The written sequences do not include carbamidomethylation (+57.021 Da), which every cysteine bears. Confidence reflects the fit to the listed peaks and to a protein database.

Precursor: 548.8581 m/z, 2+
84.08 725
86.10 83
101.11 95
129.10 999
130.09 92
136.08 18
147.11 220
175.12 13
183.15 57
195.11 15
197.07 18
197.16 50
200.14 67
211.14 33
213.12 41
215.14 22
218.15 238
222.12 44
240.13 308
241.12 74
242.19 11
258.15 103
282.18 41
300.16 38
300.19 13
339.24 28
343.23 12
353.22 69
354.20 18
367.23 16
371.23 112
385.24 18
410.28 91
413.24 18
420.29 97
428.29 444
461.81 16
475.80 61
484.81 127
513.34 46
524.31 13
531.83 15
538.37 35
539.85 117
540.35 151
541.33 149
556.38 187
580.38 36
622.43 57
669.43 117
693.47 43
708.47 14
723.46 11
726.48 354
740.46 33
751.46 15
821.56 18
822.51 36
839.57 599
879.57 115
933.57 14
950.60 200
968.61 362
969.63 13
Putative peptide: KELGIKPIAK (confidence 99%)
Molecular formula: C51H93N13O13 | Theoretical neutral mass: 1095.7016 Da | Mass error: +0.1 ppm | Matched intensity: 92% | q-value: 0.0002 | Protein match: acetyl-CoA C-acetyltransferase (SMACR_05789, A0A8S8ZIR3) | Residues: 271-280 | Neutral mass: 1095.702 Da | Peptide ends: one end was not made by the enzyme
Ions assigned: 84.08 imm(K-NH3) | 86.10 imm(L/I) | 101.11 a1 | 129.10 y1-H2O | 130.09 y1-NH3 | 147.11 y1 | 183.15 int PI-CO | 200.14 y2-H2O | 211.14 int PI | 218.15 y2 | 240.13 b2-H2O | 241.12 b2-NH3 | 242.19 int IK | 258.15 b2 | 282.18 int PIA | 300.16 int ELG | 339.24 int IKP | 343.23 a3 | 353.22 b3-H2O | 354.20 b3-NH3 | 371.23 b3 | 410.28 y4-H2O | 413.24 int ELGI | 420.29 y8++ | 428.29 y4 | 475.80 b9++ | 484.81 y9++ | 513.34 a5 | 524.31 b5-NH3 | 539.85 p-H2O++ | 540.35 p-NH3++ | 541.33 b5 | 556.38 y5 | 669.43 b6 | 726.48 y7 | 839.57 y8 | 879.57 b8 | 933.57 b9-NH3 | 950.60 b9 | 968.61 y9

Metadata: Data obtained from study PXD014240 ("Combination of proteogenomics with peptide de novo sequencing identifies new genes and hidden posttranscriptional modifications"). Biological source: Sordaria macrospora. Protein digestion was performed with trypsin.